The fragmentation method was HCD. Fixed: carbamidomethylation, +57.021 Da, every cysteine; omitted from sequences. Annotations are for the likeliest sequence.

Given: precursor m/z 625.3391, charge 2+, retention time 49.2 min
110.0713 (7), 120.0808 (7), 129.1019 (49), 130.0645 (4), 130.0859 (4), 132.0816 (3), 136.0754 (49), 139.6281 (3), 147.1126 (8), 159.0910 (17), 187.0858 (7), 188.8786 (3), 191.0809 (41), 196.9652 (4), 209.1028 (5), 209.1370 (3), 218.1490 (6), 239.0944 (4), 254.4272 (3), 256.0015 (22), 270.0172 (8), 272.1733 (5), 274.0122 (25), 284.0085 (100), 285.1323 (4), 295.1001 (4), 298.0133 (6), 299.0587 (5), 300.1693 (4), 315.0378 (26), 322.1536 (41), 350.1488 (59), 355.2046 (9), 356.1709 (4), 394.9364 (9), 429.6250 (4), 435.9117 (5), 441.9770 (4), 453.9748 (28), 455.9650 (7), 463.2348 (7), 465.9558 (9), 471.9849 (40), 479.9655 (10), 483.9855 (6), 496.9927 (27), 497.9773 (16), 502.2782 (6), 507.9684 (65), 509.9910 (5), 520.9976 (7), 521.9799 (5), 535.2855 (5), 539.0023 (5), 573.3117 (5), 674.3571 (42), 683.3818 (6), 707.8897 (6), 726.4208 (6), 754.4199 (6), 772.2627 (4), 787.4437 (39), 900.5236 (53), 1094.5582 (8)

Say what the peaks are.
147.1126  y1
218.1490  y2
355.2046  y3
502.2782  y4
573.3117  y5
674.3571  y6
787.4437  y7
900.5236  y8
350.1488  b2
463.2348  b3
129.1019  y1-H2O
130.0859  y1-NH3
535.2855  y9-NH3 2+
322.1536  a2
356.1709  int AFH
110.0713  imm H
120.0808  imm F
136.0754  imm Y
159.0910  imm W

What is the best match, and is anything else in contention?
YWLITAFHAK [confident, 99%]

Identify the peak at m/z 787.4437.
The m/z 787.4437 peak is y7, meaning the last 7 residues (ITAFHAK), charge 1+.

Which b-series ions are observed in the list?
b2 and b3.

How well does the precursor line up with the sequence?
From the calculated m/z, 625.3400, an error of -1.5 ppm follows.

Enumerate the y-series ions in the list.
y1, y2, y3, y4, y5, y6, y7 and y8.